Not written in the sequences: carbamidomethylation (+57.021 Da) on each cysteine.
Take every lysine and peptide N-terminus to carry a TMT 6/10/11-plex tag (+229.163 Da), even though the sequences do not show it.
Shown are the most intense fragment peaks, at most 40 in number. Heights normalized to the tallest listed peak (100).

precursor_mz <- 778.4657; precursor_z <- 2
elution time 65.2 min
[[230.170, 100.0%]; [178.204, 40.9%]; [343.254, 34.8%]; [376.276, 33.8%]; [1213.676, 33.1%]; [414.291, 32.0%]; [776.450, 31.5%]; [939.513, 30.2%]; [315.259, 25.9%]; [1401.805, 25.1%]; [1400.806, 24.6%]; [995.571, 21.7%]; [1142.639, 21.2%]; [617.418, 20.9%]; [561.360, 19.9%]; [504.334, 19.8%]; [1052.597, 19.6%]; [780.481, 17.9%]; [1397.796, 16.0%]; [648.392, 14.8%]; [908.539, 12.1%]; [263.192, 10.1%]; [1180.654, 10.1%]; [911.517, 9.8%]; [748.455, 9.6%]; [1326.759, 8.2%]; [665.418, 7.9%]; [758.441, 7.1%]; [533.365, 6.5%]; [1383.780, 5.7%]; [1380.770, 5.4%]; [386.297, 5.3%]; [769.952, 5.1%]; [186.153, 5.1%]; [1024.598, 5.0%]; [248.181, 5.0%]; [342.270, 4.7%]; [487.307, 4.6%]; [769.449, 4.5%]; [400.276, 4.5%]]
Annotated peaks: 230.170 is whole tag | 343.254 is b1+ | 376.276 is y1+ | 1213.676 is y8+ | 414.291 is b2+ | 776.450 is b5+ | 939.513 is b6+ | 315.259 is a1+ | 995.571 is y6+ | 1142.639 is y7+ | 617.418 is y3+ | 561.360 is b3+ | 504.334 is y2+ | 1052.597 is b7+ | 780.481 is y4+ | 648.392 is b4+ | 908.539 is y5+ | 1180.654 is b8+ | 911.517 is a6+ | 748.455 is a5+ | 758.441 is b5-H2O+ | 533.365 is a3+ | 386.297 is a2+ | 769.952 is precursor-NH3++ | 1024.598 is a7+ | 487.307 is y2-NH3+
Best match: IAFSQYLQK [0.99]
Formula: C68[13C]8H120N14[15N]2O18
Explained intensity: 77%
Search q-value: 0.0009
Source protein: Albumin (Alb, P07724)
Position in protein: 49-57
Protein's organism: Mus musculus
Termini: one end was not made by the enzyme

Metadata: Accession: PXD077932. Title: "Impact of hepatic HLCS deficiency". organism=Mus musculus. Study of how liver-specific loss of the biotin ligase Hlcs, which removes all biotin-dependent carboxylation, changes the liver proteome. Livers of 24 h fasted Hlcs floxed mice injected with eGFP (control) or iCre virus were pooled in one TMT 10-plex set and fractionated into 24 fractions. Experimental condition: run type: fraction series; material: liver; genotype: Hlcs floxed; time: 24 h fasted; tmt mix: eGFP-injected control and iCre-injected Hlcs liver knockout; fraction: 24. The proteins were cleaved with trypsin. Instrument and fragmentation method: Orbitrap Fusion Lumos, HCD.